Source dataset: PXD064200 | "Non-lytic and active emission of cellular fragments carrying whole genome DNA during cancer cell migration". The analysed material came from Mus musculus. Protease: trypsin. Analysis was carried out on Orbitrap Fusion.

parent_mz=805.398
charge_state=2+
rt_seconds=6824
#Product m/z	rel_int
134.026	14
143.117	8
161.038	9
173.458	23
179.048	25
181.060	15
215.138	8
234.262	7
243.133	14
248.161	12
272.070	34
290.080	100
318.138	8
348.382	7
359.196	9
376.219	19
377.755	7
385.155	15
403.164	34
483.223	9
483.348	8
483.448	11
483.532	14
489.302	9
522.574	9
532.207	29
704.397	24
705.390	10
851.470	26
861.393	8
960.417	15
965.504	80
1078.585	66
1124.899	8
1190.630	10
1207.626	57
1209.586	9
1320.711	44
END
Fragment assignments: 248.161 [y2] | 376.219 [y3] | 489.302 [y4] | 704.397 [y6] | 851.470 [y7] | 965.504 [y8] | 1078.585 [y9] | 1207.626 [y10] | 1320.711 [y11] | 290.080 [b2] | 403.164 [b3] | 532.207 [b4] | 359.196 [y3-NH3] | 272.070 [b2-H2O] | 385.155 [b3-H2O] | 134.026 [a1] | 215.138 [internal-TL] | 243.133 [internal-LE]
Leading candidate: C(+58.01)QLEINFNTLQTK (confidence 0.99)
Molecular formula: C69H112N18O24S
Bonds covered: 9 of 12
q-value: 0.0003
Precursor neutral mass: 1608.781 Da
Residues whose order the peaks leave open: C1-Q2, N8-T9, T12-K13